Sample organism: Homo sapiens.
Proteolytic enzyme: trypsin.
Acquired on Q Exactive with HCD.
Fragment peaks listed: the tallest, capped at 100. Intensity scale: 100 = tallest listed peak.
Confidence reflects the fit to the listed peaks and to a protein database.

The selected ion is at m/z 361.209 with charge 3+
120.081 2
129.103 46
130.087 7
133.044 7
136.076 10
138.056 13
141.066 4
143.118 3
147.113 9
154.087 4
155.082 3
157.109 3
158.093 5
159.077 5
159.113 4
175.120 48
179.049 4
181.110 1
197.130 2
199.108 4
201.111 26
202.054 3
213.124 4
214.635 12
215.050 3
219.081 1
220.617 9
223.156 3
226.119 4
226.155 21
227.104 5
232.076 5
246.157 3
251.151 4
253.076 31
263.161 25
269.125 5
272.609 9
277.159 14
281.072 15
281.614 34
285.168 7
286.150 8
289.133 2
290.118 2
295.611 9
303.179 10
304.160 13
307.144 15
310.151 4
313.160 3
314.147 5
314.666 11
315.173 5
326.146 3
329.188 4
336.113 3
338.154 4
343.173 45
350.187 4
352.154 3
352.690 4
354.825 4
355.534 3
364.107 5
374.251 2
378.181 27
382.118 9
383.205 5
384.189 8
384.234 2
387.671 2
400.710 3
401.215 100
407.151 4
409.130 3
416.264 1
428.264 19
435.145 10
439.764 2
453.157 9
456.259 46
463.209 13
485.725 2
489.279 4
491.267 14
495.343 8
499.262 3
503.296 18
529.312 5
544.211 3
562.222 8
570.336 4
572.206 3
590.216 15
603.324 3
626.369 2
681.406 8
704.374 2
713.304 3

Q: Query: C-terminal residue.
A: That is arginine (R).

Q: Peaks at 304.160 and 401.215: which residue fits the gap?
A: The separation is 97.055, consistent with proline (P) at residue mass 97.053.

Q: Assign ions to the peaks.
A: 175.120 [y1], 304.160 [y2], 401.215 [y3], 201.111 [y3(2+)], 529.312 [y4], 626.369 [y5], 343.173 [b3], 456.259 [b4], 277.159 [b5(2+)], 681.406 [b6], 157.109 [y1-18], 158.093 [y1-17], 286.150 [y2-18], 383.205 [y3-18], 384.189 [y3-17], 439.764 [y7-17(2+)], 326.146 [b3-17], 159.077 [a2], 428.264 [a4], 355.534 [p-17(3+)], 495.343 [int RLPK]

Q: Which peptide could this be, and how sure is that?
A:
  GERLPKPER: very high, 99%

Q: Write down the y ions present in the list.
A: y1, y2, y3, y4 and y5.